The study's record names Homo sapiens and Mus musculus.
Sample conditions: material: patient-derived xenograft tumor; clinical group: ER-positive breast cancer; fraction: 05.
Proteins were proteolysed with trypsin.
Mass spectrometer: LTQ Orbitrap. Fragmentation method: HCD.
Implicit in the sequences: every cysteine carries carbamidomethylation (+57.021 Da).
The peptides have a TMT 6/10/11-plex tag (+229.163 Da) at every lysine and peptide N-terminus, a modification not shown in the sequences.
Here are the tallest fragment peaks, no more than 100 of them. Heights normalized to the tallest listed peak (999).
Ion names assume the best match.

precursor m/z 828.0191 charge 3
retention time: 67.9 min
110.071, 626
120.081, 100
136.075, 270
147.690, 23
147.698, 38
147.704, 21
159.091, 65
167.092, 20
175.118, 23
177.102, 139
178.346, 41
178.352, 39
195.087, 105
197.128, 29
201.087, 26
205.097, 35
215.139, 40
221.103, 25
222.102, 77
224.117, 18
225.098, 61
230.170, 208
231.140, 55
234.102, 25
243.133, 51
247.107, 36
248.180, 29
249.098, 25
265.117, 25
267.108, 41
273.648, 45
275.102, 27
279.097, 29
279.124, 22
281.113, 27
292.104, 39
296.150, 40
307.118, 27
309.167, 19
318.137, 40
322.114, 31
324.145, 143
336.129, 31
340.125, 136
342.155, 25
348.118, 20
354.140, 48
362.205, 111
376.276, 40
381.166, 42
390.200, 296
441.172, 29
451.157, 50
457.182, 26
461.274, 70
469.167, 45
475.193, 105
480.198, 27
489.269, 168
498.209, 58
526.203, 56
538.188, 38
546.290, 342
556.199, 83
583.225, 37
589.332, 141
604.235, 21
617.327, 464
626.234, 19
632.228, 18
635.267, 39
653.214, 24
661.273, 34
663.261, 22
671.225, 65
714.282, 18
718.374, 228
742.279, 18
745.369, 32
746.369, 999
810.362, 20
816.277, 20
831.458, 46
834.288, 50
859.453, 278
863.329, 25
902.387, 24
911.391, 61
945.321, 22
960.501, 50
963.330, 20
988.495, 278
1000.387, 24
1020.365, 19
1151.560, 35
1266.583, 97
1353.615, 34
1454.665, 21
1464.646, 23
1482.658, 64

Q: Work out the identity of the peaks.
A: 281.113 (y(2) +FD) | 475.193 (y(4) +HG) | 661.273 (y(5) +W) | 863.329 (y(7) +SD) | 1000.387 (y(8) +H) | 390.200 (b(1) +C) | 489.269 (b(2) +V) | 546.290 (b(3) +G) | 617.327 (b(4) +A) | 746.369 (b(5) +E) | 859.453 (b(6) +L) | 988.495 (b(7) +E) | 1151.560 (b(8) +Y) | 1266.583 (b(9) +D) | 1353.615 (b(10) +S) | 1482.658 (b(11) +E) | 810.362 (b(12)^2 +H) | 911.391 (b(14)^2 +SD) | 457.182 (y(4)-18) | 1464.646 (b(11)-18) | 902.387 (b(14)-18^2) | 362.205 (a(1)) | 461.274 (a(2)) | 589.332 (a(4)) | 718.374 (a(5)) | 831.458 (a(6)) | 960.501 (a(7)) | 1454.665 (a(11)) | 167.092 (internal HG-28) | 177.102 (internal GF-28) | 195.087 (internal HG) | 201.087 (internal AE) | 205.097 (internal GF) | 215.139 (internal EL-28) | 225.098 (internal HS) | 243.133 (internal EL) | 249.098 (internal EH-18) | 267.108 (internal EH) | 279.097 (internal YD) | 296.150 (internal WH-28) | 322.114 (internal HSD-18) | 324.145 (internal WH) | 336.129 (internal SEH-18) | 340.125 (internal HSD) | 342.155 (internal HGF) | 354.140 (internal SEH) | 381.166 (internal WHG) | 441.172 (internal SEHS) | 469.167 (internal DSEH) | 526.203 (internal HSDW) | 110.071 (imm. H) | 120.081 (imm. F) | 136.075 (imm. Y) | 159.091 (imm. W) | 230.170 (cleaved tag)

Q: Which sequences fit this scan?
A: {"CVGAELEYDSEHSDWHGFD": "99%"}

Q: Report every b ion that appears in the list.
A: b1, b2, b3, b4, b5, b6, b7, b8, b9, b10, b11, b12 and b14.

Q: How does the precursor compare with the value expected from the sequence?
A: Expected m/z 828.0200; deviation -1.1 ppm.

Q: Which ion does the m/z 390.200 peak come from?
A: m/z 390.200 corresponds to b(1), i.e. the first residue (C), charge 1+.